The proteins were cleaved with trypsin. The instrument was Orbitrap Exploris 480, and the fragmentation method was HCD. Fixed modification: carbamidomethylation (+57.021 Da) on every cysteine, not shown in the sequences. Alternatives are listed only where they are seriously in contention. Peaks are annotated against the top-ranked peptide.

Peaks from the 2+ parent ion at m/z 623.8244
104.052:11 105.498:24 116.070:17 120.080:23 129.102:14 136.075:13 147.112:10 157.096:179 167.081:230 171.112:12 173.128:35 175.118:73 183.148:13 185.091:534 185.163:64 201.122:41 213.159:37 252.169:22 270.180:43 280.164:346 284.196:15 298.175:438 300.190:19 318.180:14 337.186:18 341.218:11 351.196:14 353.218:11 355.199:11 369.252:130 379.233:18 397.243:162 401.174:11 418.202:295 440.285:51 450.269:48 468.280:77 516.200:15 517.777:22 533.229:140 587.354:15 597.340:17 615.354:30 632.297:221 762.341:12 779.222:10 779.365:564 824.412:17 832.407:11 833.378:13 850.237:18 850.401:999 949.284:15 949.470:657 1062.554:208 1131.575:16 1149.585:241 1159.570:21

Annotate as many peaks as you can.
175.118  y1+ +R
418.202  y4+ +GGE
533.229  y5+ +D
632.297  y6+ +V
779.365  y7+ +F
850.401  y8+ +A
949.470  y9+ +V
1062.554  y10+ +I
1149.585  y11+ +S
185.091  b2+ +PS
298.175  b3+ +I
397.243  b4+ +V
468.280  b5+ +A
401.174  y4-NH3+
516.200  y5-NH3+
762.341  y7-NH3+
833.378  y8-NH3+
1131.575  y11-H2O+
167.081  b2-H2O+
280.164  b3-H2O+
379.233  b4-H2O+
450.269  b5-H2O+
597.340  b6-H2O+
157.096  a2+
270.180  a3+
440.285  a5+
171.112  int. VA
173.128  int. SI-CO
185.163  int. IV-CO
201.122  int. SI
213.159  int. IV
284.196  int. IVA
300.190  int. SIV
318.180  int. VAF
120.080  immonium F

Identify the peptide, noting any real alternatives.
{"PSIVAFVDGGER": "99%"}

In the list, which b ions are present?
b2, b3, b4 and b5.